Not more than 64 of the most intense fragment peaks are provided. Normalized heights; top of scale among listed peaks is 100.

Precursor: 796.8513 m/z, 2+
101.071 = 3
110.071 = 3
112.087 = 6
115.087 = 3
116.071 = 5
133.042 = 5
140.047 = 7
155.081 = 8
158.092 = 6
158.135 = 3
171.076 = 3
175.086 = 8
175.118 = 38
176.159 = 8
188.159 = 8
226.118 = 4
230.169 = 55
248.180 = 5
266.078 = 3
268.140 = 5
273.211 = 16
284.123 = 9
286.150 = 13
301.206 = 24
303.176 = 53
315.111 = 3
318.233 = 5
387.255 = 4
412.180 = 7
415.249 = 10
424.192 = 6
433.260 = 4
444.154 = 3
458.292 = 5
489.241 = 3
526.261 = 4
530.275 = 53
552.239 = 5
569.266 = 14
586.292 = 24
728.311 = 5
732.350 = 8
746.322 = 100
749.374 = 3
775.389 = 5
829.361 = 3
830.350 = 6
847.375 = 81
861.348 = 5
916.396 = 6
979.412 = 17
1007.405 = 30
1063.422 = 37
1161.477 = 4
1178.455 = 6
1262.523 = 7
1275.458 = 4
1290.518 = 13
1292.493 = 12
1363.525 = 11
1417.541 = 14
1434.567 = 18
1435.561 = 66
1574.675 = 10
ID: [TMT6plex]-ANDW[Oxidation]DC[Carbamidomethyl]PGEQR 0.90
Formula: C62[13C]4H98N19[15N]O24S
Theoretical neutral mass: 1591.6888 Da
Precursor mass error: -0.5 ppm
Share of listed intensity explained: 75%
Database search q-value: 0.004
Protein's organism: Nematostella vectensis
Matched peaks:
mz,ion
746.322,y6
847.375,b5
230.169,whole tag
530.275,b3
303.176,y2
175.118,y1
1063.422,y8
1007.405,b6
301.206,b1
586.292,y5
979.412,a6
273.211,a1
569.266,y5-17
286.150,y2-17
1290.518,b9
1292.493,y10
415.249,b2
284.123,internal PGE
732.350,b4
155.081,internal PG
412.180,internal PGEQ
1262.523,a9
1178.455,y9
112.087,imm. R-17
158.092,y1-17
830.350,b5-17
133.042,imm. C(cam)
728.311,y6-18
861.348,y7
1275.458,y10-17
387.255,a2
1161.477,b8
101.071,imm. Q
315.111,internal C[Carbamidomethyl]PG
444.154,internal C[Carbamidomethyl]PGE
489.241,y4
829.361,b5-18

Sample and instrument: organism=Nematostella vectensis. Conditions of this sample: material: decellularized mesoglea (extracellular matrix). Digestion of the proteins employed trypsin. The instrument in this experiment was Q Exactive.